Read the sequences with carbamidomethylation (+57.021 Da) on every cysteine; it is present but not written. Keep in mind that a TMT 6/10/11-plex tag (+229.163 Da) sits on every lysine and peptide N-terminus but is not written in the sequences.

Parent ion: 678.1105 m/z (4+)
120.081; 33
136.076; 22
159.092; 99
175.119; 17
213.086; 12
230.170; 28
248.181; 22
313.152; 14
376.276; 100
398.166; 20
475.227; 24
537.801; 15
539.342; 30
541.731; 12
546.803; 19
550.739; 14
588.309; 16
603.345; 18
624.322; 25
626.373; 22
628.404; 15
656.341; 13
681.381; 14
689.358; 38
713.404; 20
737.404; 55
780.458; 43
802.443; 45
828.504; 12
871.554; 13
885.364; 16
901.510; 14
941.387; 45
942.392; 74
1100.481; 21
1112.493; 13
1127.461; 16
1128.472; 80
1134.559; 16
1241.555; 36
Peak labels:
y1 +K	376.276
y2 +Y	539.342
y3 +S	626.373
y4 +S	713.404
b4	681.381
b5 +V	780.458
b8^2 +PSQ	546.803
b9^2 +I	603.345
b8-18^2	537.801
PSQ internal	313.152
imm F	120.081
imm Y	136.076
intact tag	230.170
Suggested sequence: QHSVVPSQIFELEDGTSSYK - fairly high
Modifications: only the fixed ones
Formula: C115[13C]8H191N27[15N]2O39
Mass error: +2.4 ppm
Explained intensity: 33%
Bonds covered: 8 of 19
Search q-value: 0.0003
Observed mass: 2708.413 Da

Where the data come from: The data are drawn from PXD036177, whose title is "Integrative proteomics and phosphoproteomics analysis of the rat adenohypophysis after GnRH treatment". Sample origin: Rattus norvegicus. Sample conditions: material: adenohypophysis; multiplexed conditions: negative control and GnRH (gonadorelin) treated. Protease: trypsin. Spectra were recorded on Q Exactive HF using HCD fragmentation.